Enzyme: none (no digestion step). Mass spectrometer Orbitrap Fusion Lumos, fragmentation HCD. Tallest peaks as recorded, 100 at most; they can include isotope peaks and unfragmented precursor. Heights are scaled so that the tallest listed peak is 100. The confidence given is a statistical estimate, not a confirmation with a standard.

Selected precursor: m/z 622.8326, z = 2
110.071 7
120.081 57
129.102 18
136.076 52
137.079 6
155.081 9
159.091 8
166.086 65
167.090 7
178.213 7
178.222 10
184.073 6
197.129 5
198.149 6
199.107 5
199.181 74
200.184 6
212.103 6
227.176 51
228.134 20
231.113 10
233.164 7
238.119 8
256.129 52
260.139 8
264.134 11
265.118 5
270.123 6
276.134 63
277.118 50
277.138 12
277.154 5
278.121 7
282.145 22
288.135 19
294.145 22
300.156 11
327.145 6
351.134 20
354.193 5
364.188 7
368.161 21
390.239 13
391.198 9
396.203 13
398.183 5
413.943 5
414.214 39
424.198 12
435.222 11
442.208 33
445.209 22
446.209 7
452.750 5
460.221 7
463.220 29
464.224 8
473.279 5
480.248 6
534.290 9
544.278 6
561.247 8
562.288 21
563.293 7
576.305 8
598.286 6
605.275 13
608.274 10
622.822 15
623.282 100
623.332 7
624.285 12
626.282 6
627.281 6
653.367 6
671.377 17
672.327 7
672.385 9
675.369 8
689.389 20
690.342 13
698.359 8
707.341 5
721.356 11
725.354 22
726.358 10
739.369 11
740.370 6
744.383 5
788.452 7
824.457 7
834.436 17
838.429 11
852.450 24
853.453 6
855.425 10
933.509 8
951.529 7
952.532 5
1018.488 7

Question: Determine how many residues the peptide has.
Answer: It contains 10 residues.

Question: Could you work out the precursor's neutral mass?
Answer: The neutral mass is 1243.651 Da, from (m/z − 1.00728) × 2.

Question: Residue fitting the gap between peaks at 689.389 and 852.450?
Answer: Subtraction gives 163.061, which matches the residue mass of tyrosine (Y) (163.063).

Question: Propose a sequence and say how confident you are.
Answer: IIYPTTYVQF (confidence 0.99)

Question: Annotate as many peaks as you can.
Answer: 120.081 imm(F); 136.076 imm(Y); 137.079 imm(Y) M+1; 166.086 y1; 167.090 y1 M+1; 199.181 a2; 200.184 a2 M+1; 227.176 b2; 276.134 y2-H2O; 277.118 y2-NH3; 277.138 y2-H2O M+1; 278.121 y2-NH3 M+1; 282.145 int. PTT-H2O; 294.145 y2; 300.156 int. PTT; 364.188 int. TYV; 390.239 b3; 391.198 int. YVQ; 463.220 int. YPTT; 464.224 int. YPTT M+1; 562.288 int. PTTYV; 563.293 int. PTTYV M+1; 671.377 b6-H2O; 672.385 b6-H2O M+1; 689.389 b6; 690.342 int. PTTYVQ; 824.457 a7; 834.436 b7-H2O; 852.450 b7; 853.453 b7 M+1; 855.425 y7; 933.509 b8-H2O; 1018.488 y8

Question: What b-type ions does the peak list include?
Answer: b2, b3, b6 and b7.

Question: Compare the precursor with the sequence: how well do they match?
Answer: The error is +1.4 ppm relative to the theoretical m/z of 622.8317.

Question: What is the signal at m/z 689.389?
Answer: Identity of m/z 689.389: b6 - the first 6 residues (IIYPTT), charge 1+.